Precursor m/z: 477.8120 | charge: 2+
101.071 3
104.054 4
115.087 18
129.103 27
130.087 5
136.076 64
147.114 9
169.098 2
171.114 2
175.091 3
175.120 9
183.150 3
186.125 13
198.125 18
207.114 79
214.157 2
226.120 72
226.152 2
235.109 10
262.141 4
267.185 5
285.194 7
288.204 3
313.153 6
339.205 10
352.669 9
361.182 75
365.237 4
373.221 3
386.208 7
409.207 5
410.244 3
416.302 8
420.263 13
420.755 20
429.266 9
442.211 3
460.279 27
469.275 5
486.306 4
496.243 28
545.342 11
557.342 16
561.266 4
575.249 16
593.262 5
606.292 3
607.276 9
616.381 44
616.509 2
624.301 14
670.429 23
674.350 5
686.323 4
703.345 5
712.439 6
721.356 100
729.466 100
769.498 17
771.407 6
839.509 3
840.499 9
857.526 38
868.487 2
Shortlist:
  GKVIALPTR: highly likely, 90%
PTMs: none | Theoretical neutral mass: 953.6022 Da | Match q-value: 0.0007 | Order taken from the database: G1-K2, P7-T8
Peak annotations:
ion	m/z
y6	670.429
y7	769.498
y5	557.342
b2	186.125
y1	175.120
b3	285.194
y4-NH3	469.275
b3-H2O	267.185
y4	486.306
y3	373.221
b2-NH3	169.098
Apparently also in the isolation window: AYPQSFDK/2 at m/z 478.23, with y1 147.114, b2 235.109, y2 262.141, y3 409.207, y4 496.243, y5 624.301, y6 721.356

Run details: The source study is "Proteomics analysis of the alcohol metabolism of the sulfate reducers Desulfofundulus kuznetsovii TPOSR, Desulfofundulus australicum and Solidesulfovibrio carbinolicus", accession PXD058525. Conditions of this sample: material: cells; genotype: wild type; treatment: electron donor: ethanol; dose: 20 mM; medium: sulfate basal medium with cobalt and vitamin B12; time: mid-exponential phase. Protease used: trypsin. MS/MS on Orbitrap Exploris 480, fragmentation by HCD.